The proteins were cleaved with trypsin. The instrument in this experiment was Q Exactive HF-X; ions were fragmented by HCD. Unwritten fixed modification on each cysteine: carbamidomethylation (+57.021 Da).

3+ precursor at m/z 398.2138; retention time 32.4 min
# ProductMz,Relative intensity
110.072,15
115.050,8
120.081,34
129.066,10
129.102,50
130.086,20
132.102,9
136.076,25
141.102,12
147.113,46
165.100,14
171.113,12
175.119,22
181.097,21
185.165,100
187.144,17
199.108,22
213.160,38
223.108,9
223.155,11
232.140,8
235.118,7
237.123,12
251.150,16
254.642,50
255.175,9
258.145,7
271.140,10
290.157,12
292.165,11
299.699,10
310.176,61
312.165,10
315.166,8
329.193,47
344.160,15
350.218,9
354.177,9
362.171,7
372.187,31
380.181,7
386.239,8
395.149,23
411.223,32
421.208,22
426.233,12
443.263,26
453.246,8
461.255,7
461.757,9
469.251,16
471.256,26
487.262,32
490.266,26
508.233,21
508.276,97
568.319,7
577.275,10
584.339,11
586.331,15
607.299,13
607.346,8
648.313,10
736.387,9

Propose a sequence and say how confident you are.
CPHIVVGTPGR
Match confidence: 99%

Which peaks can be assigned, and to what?
H immonium (110.072) | y3++ (165.100) | y1 (175.119) | y2 (232.140) | y3-NH3 (312.165) | y3 (329.193) | b3 (395.149) | y5-H2O (469.251) | y5 (487.262) | b4 (508.233) | y6-H2O (568.319) | y6 (586.331) | b5 (607.299)

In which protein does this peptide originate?
ATP-dependent RNA helicase SUB2 (A0A0F7SJF6), residues 213 to 223.

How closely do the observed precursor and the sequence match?
The calculated m/z is 398.2134, so the error is +1.1 ppm.